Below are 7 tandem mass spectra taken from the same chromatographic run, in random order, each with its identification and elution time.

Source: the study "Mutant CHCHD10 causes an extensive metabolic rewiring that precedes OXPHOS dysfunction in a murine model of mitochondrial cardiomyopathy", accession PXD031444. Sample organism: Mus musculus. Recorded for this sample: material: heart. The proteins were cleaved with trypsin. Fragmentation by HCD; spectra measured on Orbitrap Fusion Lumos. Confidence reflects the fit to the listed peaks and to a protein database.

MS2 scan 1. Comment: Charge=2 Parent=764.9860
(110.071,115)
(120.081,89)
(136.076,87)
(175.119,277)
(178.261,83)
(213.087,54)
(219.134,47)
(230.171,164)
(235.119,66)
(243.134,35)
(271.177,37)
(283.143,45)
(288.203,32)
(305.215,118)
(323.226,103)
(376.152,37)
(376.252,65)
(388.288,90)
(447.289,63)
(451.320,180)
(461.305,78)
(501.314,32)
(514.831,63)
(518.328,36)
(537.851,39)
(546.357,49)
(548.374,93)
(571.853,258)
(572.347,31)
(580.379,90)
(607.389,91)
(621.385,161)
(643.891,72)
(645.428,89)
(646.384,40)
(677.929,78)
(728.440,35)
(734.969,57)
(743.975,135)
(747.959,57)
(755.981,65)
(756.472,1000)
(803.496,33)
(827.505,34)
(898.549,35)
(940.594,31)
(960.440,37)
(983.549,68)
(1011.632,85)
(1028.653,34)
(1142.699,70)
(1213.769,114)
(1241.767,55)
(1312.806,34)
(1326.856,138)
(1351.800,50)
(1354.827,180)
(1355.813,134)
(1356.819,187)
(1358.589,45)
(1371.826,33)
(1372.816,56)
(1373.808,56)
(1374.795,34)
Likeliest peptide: (tmtpro)-GRLNVLANVIR
ID confidence: 0.99
Peak assignments:
(110.071,115) ?
(120.081,89) ?
(136.076,87) ?
(175.119,277) y1
(178.261,83) ?
(213.087,54) ?
(219.134,47) ?
(230.171,164) ?
(235.119,66) ?
(243.134,35) ?
(271.177,37) y2-17
(283.143,45) ?
(288.203,32) y2
(305.215,118) cleaved tag
(323.226,103) ?
(376.152,37) ?
(376.252,65) ?
(388.288,90) ?
(447.289,63) ?
(451.320,180) ?
(461.305,78) ?
(501.314,32) y4
(514.831,63) b7^2
(518.328,36) ?
(537.851,39) ?
(546.357,49) ?
(548.374,93) ?
(571.853,258) b8^2
(572.347,31) y5
(580.379,90) ?
(607.389,91) ?
(621.385,161) b9^2
(643.891,72) ?
(645.428,89) ?
(646.384,40) ?
(677.929,78) b10^2
(728.440,35) b4-17
(734.969,57) ?
(743.975,135) ?
(747.959,57) ?
(755.981,65) precursor-18^2
(756.472,1000) precursor-17^2
(803.496,33) ?
(827.505,34) b5-17
(898.549,35) y8
(940.594,31) b6-17
(960.440,37) ?
(983.549,68) ?
(1011.632,85) y9
(1028.653,34) b7
(1142.699,70) b8
(1213.769,114) a9
(1241.767,55) b9
(1312.806,34) ?
(1326.856,138) ?
(1351.800,50) ?
(1354.827,180) ?
(1355.813,134) ?
(1356.819,187) ?
(1358.589,45) ?
(1371.826,33) ?
(1372.816,56) ?
(1373.808,56) ?
(1374.795,34) ?
RT (min): 58.6

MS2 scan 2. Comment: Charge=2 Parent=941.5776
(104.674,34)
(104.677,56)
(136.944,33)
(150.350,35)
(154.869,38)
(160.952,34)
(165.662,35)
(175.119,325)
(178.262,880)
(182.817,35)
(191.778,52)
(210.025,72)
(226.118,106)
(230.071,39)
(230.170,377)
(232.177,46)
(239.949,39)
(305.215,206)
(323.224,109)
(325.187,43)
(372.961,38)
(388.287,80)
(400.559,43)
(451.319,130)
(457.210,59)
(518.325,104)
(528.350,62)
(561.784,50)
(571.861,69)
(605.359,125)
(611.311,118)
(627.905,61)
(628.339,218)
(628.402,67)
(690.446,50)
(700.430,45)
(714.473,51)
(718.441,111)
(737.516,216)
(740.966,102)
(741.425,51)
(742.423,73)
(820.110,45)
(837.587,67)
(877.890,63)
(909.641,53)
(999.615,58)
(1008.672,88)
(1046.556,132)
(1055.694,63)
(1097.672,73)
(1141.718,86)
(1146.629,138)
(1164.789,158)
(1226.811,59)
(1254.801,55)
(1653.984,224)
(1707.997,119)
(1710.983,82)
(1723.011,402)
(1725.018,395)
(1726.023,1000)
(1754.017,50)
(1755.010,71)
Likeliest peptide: (tmtpro)-K(tmtpro)VFASLPQVER
ID confidence: 0.98
Peak assignments:
(104.674,34) ?
(104.677,56) ?
(136.944,33) ?
(150.350,35) ?
(154.869,38) ?
(160.952,34) ?
(165.662,35) ?
(175.119,325) y1
(178.262,880) ?
(182.817,35) ?
(191.778,52) ?
(210.025,72) ?
(226.118,106) ?
(230.071,39) ?
(230.170,377) ?
(232.177,46) ?
(239.949,39) ?
(305.215,206) cleaved tag
(323.224,109) ?
(325.187,43) ?
(372.961,38) ?
(388.287,80) ?
(400.559,43) ?
(451.319,130) ?
(457.210,59) ?
(518.325,104) ?
(528.350,62) ?
(561.784,50) ?
(571.861,69) ?
(605.359,125) ?
(611.311,118) y5-17
(627.905,61) b6^2
(628.339,218) y5
(628.402,67) b6^2 isotope
(690.446,50) ?
(700.430,45) ?
(714.473,51) ?
(718.441,111) ?
(737.516,216) b1
(740.966,102) ?
(741.425,51) y6
(742.423,73) ?
(820.110,45) ?
(837.587,67) ?
(877.890,63) ?
(909.641,53) ?
(999.615,58) ?
(1008.672,88) ?
(1046.556,132) y9
(1055.694,63) ?
(1097.672,73) ?
(1141.718,86) b5
(1146.629,138) ?
(1164.789,158) ?
(1226.811,59) a6
(1254.801,55) b6
(1653.984,224) ?
(1707.997,119) b10
(1710.983,82) ?
(1723.011,402) ?
(1725.018,395) ?
(1726.023,1000) ?
(1754.017,50) ?
(1755.010,71) ?
RT (min): 56.9

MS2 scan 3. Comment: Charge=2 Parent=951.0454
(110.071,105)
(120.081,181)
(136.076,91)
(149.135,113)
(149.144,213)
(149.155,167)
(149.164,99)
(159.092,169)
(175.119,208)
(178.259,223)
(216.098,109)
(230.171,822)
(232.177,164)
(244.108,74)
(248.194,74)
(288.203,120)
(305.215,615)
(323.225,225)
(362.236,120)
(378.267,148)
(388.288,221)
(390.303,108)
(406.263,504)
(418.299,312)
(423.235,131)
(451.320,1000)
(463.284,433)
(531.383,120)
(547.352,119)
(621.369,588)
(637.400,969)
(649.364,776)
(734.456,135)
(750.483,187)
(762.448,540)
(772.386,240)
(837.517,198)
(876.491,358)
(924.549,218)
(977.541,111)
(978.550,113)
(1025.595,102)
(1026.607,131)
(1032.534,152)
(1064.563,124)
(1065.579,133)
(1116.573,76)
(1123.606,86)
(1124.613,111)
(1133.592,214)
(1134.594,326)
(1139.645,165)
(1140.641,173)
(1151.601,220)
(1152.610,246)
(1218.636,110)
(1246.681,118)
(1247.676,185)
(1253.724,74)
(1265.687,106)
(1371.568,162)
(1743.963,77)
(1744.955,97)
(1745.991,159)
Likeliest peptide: (tmtpro)-TGWINTSSIWK(tmtpro)
ID confidence: 0.99
Peak assignments:
(110.071,105) ?
(120.081,181) ?
(136.076,91) ?
(149.135,113) ?
(149.144,213) ?
(149.155,167) ?
(149.164,99) ?
(159.092,169) immonium W
(175.119,208) ?
(178.259,223) ?
(216.098,109) int. NT
(230.171,822) ?
(232.177,164) ?
(244.108,74) int. GW
(248.194,74) ?
(288.203,120) ?
(305.215,615) cleaved tag
(323.225,225) ?
(362.236,120) ?
(378.267,148) a1
(388.288,221) ?
(390.303,108) ?
(406.263,504) b1
(418.299,312) ?
(423.235,131) ?
(451.320,1000) y1
(463.284,433) b2
(531.383,120) ?
(547.352,119) ?
(621.369,588) a3
(637.400,969) y2
(649.364,776) b3
(734.456,135) a4
(750.483,187) y3
(762.448,540) b4
(772.386,240) ?
(837.517,198) y4
(876.491,358) b5
(924.549,218) y5
(977.541,111) b6
(978.550,113) b6 isotope
(1025.595,102) y6
(1026.607,131) y6 isotope
(1032.534,152) ?
(1064.563,124) b7
(1065.579,133) ?
(1116.573,76) ?
(1123.606,86) a8
(1124.613,111) a8 isotope
(1133.592,214) b8-18
(1134.594,326) ?
(1139.645,165) y7
(1140.641,173) y7 isotope
(1151.601,220) b8
(1152.610,246) b8 isotope
(1218.636,110) ?
(1246.681,118) b9-18
(1247.676,185) ?
(1253.724,74) ?
(1265.687,106) ?
(1371.568,162) ?
(1743.963,77) ?
(1744.955,97) ?
(1745.991,159) ?
RT (min): 80.7

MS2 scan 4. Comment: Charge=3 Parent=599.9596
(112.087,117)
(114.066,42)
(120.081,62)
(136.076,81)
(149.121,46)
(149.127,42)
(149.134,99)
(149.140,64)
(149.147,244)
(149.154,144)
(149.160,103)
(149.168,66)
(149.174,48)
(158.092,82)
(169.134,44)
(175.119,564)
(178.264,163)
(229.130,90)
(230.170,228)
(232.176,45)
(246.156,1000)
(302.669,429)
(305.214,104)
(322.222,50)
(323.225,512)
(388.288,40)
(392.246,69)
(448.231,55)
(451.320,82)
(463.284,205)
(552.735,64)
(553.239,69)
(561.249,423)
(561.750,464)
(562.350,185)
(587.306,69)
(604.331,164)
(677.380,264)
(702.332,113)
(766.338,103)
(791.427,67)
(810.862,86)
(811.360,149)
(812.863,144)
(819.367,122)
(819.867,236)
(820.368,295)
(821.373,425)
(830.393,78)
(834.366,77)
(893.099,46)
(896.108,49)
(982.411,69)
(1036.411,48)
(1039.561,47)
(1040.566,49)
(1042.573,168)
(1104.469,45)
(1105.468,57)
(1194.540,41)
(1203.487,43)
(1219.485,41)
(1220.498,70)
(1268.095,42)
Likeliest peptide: (tmtpro)-SAVDNC(cam)QDSWRR
ID confidence: 0.99
Peak assignments:
(112.087,117) immonium R-17
(114.066,42) ?
(120.081,62) ?
(136.076,81) ?
(149.121,46) ?
(149.127,42) ?
(149.134,99) ?
(149.140,64) ?
(149.147,244) ?
(149.154,144) ?
(149.160,103) ?
(149.168,66) ?
(149.174,48) ?
(158.092,82) y1-17
(169.134,44) ?
(175.119,564) y1
(178.264,163) ?
(229.130,90) ?
(230.170,228) ?
(232.176,45) ?
(246.156,1000) ?
(302.669,429) y4^2
(305.214,104) cleaved tag
(322.222,50) ?
(323.225,512) ?
(388.288,40) ?
(392.246,69) b1
(448.231,55) ?
(451.320,82) ?
(463.284,205) b2
(552.735,64) y8-17^2
(553.239,69) y8-17^2 isotope
(561.249,423) y8^2
(561.750,464) y8^2 isotope
(562.350,185) b3
(587.306,69) y4-17
(604.331,164) y4
(677.380,264) b4
(702.332,113) y5-17
(766.338,103) ?
(791.427,67) b5
(810.862,86) ?
(811.360,149) ?
(812.863,144) ?
(819.367,122) ?
(819.867,236) ?
(820.368,295) ?
(821.373,425) ?
(830.393,78) y6-17
(834.366,77) ?
(893.099,46) ?
(896.108,49) ?
(982.411,69) ?
(1036.411,48) ?
(1039.561,47) ?
(1040.566,49) ?
(1042.573,168) ?
(1104.469,45) y8-17
(1105.468,57) y8-17 isotope
(1194.540,41) b8
(1203.487,43) ?
(1219.485,41) y9-17
(1220.498,70) ?
(1268.095,42) ?
RT (min): 18.0

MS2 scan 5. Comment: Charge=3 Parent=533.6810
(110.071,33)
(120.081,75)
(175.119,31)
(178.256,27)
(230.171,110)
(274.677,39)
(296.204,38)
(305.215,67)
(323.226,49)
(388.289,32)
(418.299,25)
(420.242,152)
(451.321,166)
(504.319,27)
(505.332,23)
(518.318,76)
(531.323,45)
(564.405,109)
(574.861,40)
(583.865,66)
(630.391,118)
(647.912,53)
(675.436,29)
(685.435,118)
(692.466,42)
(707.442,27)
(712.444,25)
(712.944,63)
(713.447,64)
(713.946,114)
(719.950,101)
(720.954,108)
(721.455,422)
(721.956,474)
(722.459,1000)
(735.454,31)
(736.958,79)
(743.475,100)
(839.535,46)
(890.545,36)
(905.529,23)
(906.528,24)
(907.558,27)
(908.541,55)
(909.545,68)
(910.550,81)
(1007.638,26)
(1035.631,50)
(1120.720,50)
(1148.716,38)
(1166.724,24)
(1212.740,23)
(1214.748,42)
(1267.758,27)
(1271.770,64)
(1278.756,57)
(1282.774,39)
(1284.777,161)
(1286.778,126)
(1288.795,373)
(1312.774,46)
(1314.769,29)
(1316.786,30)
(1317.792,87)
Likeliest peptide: (tmtpro)-SRVIFQLK(tmtpro)
ID confidence: 0.99
Peak assignments:
(110.071,33) ?
(120.081,75) immonium F
(175.119,31) ?
(178.256,27) ?
(230.171,110) ?
(274.677,39) b2^2
(296.204,38) ?
(305.215,67) cleaved tag
(323.226,49) ?
(388.289,32) ?
(418.299,25) ?
(420.242,152) ?
(451.321,166) y1
(504.319,27) ?
(505.332,23) ?
(518.318,76) b6^2
(531.323,45) b2-17
(564.405,109) y2
(574.861,40) b7^2
(583.865,66) ?
(630.391,118) b3-17
(647.912,53) ?
(675.436,29) y3-17
(685.435,118) ?
(692.466,42) y3
(707.442,27) ?
(712.444,25) ?
(712.944,63) ?
(713.447,64) ?
(713.946,114) ?
(719.950,101) ?
(720.954,108) ?
(721.455,422) ?
(721.956,474) ?
(722.459,1000) ?
(735.454,31) ?
(736.958,79) ?
(743.475,100) b4-17
(839.535,46) y4
(890.545,36) b5-17
(905.529,23) ?
(906.528,24) ?
(907.558,27) ?
(908.541,55) ?
(909.545,68) ?
(910.550,81) ?
(1007.638,26) a6
(1035.631,50) b6
(1120.720,50) a7
(1148.716,38) b7
(1166.724,24) ?
(1212.740,23) ?
(1214.748,42) ?
(1267.758,27) ?
(1271.770,64) ?
(1278.756,57) ?
(1282.774,39) ?
(1284.777,161) ?
(1286.778,126) ?
(1288.795,373) ?
(1312.774,46) ?
(1314.769,29) ?
(1316.786,30) ?
(1317.792,87) ?
RT (min): 55.3

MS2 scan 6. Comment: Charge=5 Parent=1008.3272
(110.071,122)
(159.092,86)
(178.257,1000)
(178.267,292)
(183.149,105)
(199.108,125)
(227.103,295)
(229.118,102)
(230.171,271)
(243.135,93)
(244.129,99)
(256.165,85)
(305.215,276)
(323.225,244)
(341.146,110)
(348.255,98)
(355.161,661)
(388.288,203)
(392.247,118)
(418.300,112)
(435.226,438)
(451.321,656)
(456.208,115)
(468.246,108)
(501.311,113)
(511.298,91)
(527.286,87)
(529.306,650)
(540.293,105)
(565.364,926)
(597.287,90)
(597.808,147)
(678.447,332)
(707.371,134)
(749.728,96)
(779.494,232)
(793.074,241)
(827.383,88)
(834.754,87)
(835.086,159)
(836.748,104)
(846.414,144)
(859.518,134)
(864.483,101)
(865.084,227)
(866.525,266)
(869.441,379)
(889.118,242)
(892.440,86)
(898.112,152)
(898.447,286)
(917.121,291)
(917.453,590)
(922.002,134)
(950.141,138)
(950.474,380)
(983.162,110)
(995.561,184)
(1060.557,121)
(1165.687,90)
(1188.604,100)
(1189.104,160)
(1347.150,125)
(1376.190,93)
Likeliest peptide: (tmtpro)-SHPQDPIDTK(tmtpro)DFEQEC(cam)GVGVVVTPEQIEEAVESTINK(tmtpro)
ID confidence: 0.99
Peak assignments:
(110.071,122) immonium H
(159.092,86) ?
(178.257,1000) ?
(178.267,292) ?
(183.149,105) ?
(199.108,125) int. TP
(227.103,295) int. PE
(229.118,102) int. ID
(230.171,271) ?
(243.135,93) int. IE
(244.129,99) ?
(256.165,85) int. VGV
(305.215,276) cleaved tag
(323.225,244) ?
(341.146,110) int. PQD
(348.255,98) ?
(355.161,661) int. PEQ
(388.288,203) ?
(392.247,118) b1
(418.300,112) ?
(435.226,438) b5^2
(451.321,656) y1
(456.208,115) int. TPEQ
(468.246,108) int. PEQI
(501.311,113) a2
(511.298,91) b2-18
(527.286,87) ?
(529.306,650) b2
(540.293,105) b7^2
(565.364,926) y2
(597.287,90) int. PEQIE
(597.808,147) b8^2
(678.447,332) y3
(707.371,134) ?
(749.728,96) b14^3
(779.494,232) y4
(793.074,241) ?
(827.383,88) ?
(834.754,87) ?
(835.086,159) ?
(836.748,104) ?
(846.414,144) ?
(859.518,134) int. PIDTK(tmtpro)
(864.483,101) b10^2
(865.084,227) b17^3
(866.525,266) y5
(869.441,379) b5
(889.118,242) ?
(892.440,86) ?
(898.112,152) b18^3
(898.447,286) b18^3 isotope
(917.121,291) b19^3
(917.453,590) b19^3 isotope
(922.002,134) b11^2
(950.141,138) b20^3
(950.474,380) b20^3 isotope
(983.162,110) b21^3
(995.561,184) y6
(1060.557,121) ?
(1165.687,90) y8
(1188.604,100) b15^2
(1189.104,160) b15^2 isotope
(1347.150,125) ?
(1376.190,93) ?
RT (min): 108.6

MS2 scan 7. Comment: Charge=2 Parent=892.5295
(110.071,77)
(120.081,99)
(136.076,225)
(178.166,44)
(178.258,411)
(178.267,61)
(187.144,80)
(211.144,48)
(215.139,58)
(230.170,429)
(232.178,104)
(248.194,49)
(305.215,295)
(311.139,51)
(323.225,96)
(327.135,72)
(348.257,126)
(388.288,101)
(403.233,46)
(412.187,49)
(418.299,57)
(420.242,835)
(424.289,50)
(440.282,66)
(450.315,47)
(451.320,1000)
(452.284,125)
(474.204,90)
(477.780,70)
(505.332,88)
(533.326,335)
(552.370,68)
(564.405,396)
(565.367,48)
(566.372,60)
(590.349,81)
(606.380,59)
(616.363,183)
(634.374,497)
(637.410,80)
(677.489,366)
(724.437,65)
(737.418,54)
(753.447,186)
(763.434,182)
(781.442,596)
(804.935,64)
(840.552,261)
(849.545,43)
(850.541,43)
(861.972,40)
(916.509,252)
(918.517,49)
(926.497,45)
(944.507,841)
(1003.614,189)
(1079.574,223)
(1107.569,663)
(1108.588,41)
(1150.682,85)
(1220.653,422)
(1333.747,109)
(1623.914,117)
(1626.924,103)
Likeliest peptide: (tmtpro)-DLTFYYLIK(tmtpro)
ID confidence: 0.99
Peak assignments:
(110.071,77) ?
(120.081,99) immonium F
(136.076,225) immonium Y
(178.166,44) ?
(178.258,411) ?
(178.267,61) ?
(187.144,80) int. LT-28
(211.144,48) ?
(215.139,58) int. LT
(230.170,429) ?
(232.178,104) ?
(248.194,49) ?
(305.215,295) cleaved tag
(311.139,51) int. FY
(323.225,96) ?
(327.135,72) int. YY
(348.257,126) ?
(388.288,101) ?
(403.233,46) ?
(412.187,49) int. TFY
(418.299,57) ?
(420.242,835) b1
(424.289,50) ?
(440.282,66) ?
(450.315,47) ?
(451.320,1000) y1
(452.284,125) ?
(474.204,90) int. FYY
(477.780,70) ?
(505.332,88) a2
(533.326,335) b2
(552.370,68) ?
(564.405,396) y2
(565.367,48) ?
(566.372,60) ?
(590.349,81) ?
(606.380,59) a3
(616.363,183) b3-18
(634.374,497) b3
(637.410,80) ?
(677.489,366) y3
(724.437,65) ?
(737.418,54) ?
(753.447,186) a4
(763.434,182) b4-18
(781.442,596) b4
(804.935,64) ?
(840.552,261) y4
(849.545,43) ?
(850.541,43) ?
(861.972,40) ?
(916.509,252) a5
(918.517,49) ?
(926.497,45) b5-18
(944.507,841) b5
(1003.614,189) y5
(1079.574,223) a6
(1107.569,663) b6
(1108.588,41) ?
(1150.682,85) y6
(1220.653,422) b7
(1333.747,109) b8
(1623.914,117) ?
(1626.924,103) ?
RT (min): 98.1